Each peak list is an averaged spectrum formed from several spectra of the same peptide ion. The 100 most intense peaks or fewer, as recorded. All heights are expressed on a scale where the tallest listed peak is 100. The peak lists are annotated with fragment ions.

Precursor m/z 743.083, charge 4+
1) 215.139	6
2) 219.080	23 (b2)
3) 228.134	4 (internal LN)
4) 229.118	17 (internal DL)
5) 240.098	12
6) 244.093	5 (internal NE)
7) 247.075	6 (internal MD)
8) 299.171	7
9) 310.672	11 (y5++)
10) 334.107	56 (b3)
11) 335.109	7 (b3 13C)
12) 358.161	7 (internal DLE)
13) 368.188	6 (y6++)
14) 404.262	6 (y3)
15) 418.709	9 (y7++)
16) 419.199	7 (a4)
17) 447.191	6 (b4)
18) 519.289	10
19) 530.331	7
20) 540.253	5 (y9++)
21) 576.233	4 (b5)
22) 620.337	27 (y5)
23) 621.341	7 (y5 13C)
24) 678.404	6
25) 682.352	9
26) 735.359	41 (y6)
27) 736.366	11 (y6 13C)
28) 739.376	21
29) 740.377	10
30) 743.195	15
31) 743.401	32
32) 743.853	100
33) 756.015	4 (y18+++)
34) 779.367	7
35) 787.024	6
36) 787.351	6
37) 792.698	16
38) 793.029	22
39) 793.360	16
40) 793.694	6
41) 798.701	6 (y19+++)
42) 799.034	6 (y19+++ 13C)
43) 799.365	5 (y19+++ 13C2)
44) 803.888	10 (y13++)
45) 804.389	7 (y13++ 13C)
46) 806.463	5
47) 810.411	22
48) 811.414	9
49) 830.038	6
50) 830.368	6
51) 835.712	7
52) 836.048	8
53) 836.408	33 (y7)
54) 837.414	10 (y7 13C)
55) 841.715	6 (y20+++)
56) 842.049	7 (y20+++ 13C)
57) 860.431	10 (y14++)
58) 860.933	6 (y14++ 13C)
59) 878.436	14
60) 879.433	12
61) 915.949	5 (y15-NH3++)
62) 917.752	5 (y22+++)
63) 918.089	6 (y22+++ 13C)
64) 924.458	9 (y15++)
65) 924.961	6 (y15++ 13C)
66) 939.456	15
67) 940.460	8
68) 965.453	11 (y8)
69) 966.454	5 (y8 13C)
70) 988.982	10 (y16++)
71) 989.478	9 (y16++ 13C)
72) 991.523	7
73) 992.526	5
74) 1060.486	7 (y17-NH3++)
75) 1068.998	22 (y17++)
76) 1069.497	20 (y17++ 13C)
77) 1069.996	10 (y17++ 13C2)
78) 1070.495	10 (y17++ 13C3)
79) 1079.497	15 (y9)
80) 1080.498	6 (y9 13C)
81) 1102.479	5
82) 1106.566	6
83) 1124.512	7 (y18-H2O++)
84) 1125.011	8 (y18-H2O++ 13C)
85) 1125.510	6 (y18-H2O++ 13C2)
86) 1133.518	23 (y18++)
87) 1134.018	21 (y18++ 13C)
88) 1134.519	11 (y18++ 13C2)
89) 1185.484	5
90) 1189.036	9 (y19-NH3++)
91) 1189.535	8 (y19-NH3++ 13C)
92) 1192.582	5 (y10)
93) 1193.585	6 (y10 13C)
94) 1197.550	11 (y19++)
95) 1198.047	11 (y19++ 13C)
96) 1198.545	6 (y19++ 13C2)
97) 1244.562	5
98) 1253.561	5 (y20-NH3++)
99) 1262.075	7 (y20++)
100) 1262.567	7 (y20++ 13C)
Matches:
1) SMDLEQEC[+57.0215]EQLREELNETN[+0.9840]SETKR (0.99)
Modified residues: carbamidomethylation on C8 and deamidation on N19
Stretches of unproven order: S1-M2, R12-E14, S20-E21, T22-R24

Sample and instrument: Source organism: Escherichia coli. Fragmented by HCD.